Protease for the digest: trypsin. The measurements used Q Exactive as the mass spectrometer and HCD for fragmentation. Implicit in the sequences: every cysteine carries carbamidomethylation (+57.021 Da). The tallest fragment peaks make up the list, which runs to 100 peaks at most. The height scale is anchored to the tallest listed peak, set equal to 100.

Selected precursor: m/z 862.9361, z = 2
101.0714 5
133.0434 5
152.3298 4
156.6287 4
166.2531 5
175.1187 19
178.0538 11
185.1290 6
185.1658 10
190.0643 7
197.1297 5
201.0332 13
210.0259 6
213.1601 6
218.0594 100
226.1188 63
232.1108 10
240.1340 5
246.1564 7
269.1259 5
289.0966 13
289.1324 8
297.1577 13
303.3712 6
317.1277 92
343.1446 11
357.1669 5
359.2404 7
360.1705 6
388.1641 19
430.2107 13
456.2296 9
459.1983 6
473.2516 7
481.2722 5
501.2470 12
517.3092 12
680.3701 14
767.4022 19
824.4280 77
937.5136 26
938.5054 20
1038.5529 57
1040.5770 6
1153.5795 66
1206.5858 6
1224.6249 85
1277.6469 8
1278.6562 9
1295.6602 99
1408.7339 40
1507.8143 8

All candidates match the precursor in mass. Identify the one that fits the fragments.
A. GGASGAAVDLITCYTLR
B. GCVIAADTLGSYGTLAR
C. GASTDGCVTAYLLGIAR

B fits best.

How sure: 0.99
Peak annotations: b2 (218.0594) | y13 (1295.6602) | b3 (317.1277) | y12 (1224.6249) | y8 (824.4280) | y11 (1153.5795) | y10 (1038.5529) | y14 (1408.7339) | y9 (937.5136) | y1 (175.1187) | y7 (767.4022) | y6 (680.3701) | b4 (430.2107) | y5 (517.3092) | b5 (501.2470) | int(VI-CO) (185.1658) | y13-H2O+i (1278.6562) | y13-H2O (1277.6469) | a3 (289.1324) | y15 (1507.8143) | a2 (190.0643) | y2 (246.1564) | a5 (473.2516) | y3 (359.2404) | int(VI) (213.1601) | int(IA) (185.1290) | imm(C(cam)) (133.0434)